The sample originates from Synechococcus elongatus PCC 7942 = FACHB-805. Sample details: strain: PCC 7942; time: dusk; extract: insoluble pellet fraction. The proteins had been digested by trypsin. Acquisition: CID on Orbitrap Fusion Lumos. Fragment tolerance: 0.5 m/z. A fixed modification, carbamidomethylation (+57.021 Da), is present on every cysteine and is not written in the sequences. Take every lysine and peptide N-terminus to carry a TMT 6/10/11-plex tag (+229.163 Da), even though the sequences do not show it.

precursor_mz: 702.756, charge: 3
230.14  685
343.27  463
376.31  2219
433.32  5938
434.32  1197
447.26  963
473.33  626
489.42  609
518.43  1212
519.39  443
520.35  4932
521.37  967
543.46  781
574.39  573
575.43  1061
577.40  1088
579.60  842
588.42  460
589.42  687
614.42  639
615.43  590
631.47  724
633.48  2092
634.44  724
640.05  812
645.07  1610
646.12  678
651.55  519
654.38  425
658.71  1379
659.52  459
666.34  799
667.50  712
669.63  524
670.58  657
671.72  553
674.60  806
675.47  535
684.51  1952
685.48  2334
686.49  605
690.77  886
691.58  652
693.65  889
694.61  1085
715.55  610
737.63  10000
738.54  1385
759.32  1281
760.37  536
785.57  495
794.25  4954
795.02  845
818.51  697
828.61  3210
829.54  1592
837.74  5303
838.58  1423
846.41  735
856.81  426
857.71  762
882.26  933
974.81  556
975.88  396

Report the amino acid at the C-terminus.
K, lysine.

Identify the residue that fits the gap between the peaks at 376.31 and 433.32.
That is a gap of 57.01, so it matches glycine (G) (residue mass 57.02).

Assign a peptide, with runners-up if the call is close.
TLVATLPSYLNALSGK (99%)

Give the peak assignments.
b_12^2	737.63
y_2	433.32
b_14^2	837.74
b_13^2	794.25
y_3	520.35
b_6	828.61
y_1	376.31
y_4	633.48
b_10^2	645.07
b_6 13C	829.54
y_2 13C	434.32
y_3 13C	521.37
b_9-H2O^2	579.60
y_10^2	640.05
b_3	543.46
y_4 13C	634.44
y_6	818.51
b_4	614.42
b_5	715.55
b_9^2	588.42

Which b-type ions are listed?
b3, b4, b5, b6, b9, b10, b12, b13 and b14.